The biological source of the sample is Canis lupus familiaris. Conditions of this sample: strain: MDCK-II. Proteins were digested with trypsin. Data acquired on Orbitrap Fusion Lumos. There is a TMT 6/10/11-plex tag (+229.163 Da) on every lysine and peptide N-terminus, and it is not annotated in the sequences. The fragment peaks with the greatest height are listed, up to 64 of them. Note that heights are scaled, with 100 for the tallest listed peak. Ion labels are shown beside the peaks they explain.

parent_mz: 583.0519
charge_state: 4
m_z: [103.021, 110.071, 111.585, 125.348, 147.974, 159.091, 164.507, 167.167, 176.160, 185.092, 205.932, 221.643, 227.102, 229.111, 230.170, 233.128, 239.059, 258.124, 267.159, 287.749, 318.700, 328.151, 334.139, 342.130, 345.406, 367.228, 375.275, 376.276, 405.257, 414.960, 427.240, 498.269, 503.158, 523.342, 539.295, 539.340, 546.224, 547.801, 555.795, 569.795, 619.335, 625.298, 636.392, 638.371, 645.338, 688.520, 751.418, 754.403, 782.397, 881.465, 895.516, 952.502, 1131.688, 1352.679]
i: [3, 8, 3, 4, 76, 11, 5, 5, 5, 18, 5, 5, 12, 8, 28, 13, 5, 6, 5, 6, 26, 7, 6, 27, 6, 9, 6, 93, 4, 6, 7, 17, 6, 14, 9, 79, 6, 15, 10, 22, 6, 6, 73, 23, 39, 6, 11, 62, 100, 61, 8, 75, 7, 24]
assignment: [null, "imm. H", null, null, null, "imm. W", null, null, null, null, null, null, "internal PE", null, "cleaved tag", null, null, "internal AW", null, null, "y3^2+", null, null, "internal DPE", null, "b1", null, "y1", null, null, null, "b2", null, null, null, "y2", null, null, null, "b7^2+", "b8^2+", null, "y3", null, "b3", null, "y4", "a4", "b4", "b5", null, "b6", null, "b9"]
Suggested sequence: HMFHVAWVDPEDPYK
Estimated probability: 0.99
Formula: C104[13C]8H159N23[15N]2O27S
Theoretical neutral mass: 2328.1767 Da
Precursor error: +0.8 ppm
Share of listed intensity explained: 71%
Bond coverage: 13 of 14
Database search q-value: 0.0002
Protein match: Acetyl-CoA carboxylase 1 (ACACA, A0A8C0RX08)
Residues: 1769-1783
Taxon: Canis lupus
Stretches of unproven order: P10-E11